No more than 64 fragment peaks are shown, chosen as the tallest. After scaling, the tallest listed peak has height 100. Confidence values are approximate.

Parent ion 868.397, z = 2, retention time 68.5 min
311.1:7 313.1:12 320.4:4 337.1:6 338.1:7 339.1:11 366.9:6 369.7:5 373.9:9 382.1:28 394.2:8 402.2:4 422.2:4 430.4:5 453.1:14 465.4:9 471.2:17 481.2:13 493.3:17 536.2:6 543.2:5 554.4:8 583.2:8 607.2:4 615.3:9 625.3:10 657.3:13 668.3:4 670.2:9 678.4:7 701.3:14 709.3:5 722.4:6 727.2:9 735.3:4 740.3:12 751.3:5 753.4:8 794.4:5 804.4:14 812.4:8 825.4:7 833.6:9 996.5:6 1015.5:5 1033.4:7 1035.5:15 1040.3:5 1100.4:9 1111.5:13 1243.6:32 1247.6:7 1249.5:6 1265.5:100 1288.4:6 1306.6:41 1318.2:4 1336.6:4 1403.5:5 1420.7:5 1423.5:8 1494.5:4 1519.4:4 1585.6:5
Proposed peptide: LGAASAPGATSEPSSPNAE + a sodium ion in place of a proton (+21.982 Da) (site open), 90%
Precursor neutral mass: 1734.779 Da
Fragment assignments: 701.3 (y(7)); 1040.3 (y(10)); 1111.5 (y(11)); 1265.5 (y(13)); 1336.6 (y(14)); 1423.5 (y(15)); 1494.5 (y(16)); 313.1 (b(4)); 471.2 (b(6)); 625.3 (b(8)); 1035.5 (b(12)); 1306.6 (b(15)); 1403.5 (b(16)); 1247.6 (y(13)-H2O); 382.1 (b(5)-H2O); 453.1 (b(6)-H2O); 607.2 (b(8)-H2O); 678.4 (b(9)-H2O); 668.3 (a(9))

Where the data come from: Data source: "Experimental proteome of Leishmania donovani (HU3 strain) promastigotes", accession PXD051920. The sample analysed here came from Leishmania donovani. Conditions of this sample: strain: HU3; material: promastigote cells; time: mid-logarithmic growth phase; medium: RPMI with 10% fetal bovine serum and hemin. Enzyme: trypsin. Data were collected on LTQ Orbitrap Velos. Low-resolution MS/MS; allow 0.5 m/z on fragment masses.